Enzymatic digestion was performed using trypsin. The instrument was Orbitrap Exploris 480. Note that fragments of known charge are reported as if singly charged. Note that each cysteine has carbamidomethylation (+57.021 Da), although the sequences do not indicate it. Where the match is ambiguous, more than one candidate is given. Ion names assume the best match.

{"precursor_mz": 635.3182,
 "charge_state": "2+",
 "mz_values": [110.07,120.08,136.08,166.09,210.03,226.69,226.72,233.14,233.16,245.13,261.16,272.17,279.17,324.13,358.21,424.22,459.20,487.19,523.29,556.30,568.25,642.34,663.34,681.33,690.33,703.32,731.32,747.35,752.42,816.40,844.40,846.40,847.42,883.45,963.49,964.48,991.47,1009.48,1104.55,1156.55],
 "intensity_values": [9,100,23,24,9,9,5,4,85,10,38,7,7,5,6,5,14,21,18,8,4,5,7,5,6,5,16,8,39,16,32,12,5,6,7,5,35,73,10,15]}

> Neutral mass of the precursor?
The value is 1268.622 Da, the product of (m/z − 1.00728) and 2.

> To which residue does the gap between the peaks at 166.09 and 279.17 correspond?
Taking the difference yields 113.08, in agreement with leucine or isoleucine (L/I), residue mass 113.08.

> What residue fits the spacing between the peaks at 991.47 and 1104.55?
The observed gap, 113.08, agrees with the residue mass of leucine or isoleucine (L/I), 113.08.

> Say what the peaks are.
m/z 166.09: y1
m/z 279.17: y2
m/z 523.29: y4
m/z 1009.48: y8
m/z 1156.55: y9
m/z 261.16: b2
m/z 424.22: b3
m/z 747.35: b6
m/z 844.40: b7
m/z 991.47: b8
m/z 1104.55: b9
m/z 233.16: a2
m/z 816.40: a7
m/z 245.13: internal PF
m/z 324.13: internal ADH
m/z 358.21: internal PFI
m/z 487.19: internal YADH
m/z 110.07: Imm-H
m/z 120.08: Imm-F
m/z 136.08: Imm-Y

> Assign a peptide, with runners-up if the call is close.
LFYADHPFIF [0.99]

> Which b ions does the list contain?
b2, b3, b6, b7, b8 and b9.

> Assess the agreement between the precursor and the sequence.
The error is -0.9 ppm relative to the theoretical m/z of 635.3188.

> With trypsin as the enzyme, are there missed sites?
Missed sites: 0.

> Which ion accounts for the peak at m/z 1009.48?
m/z 1009.48 represents y8, namely the last 8 residues (YADHPFIF), charge 1+.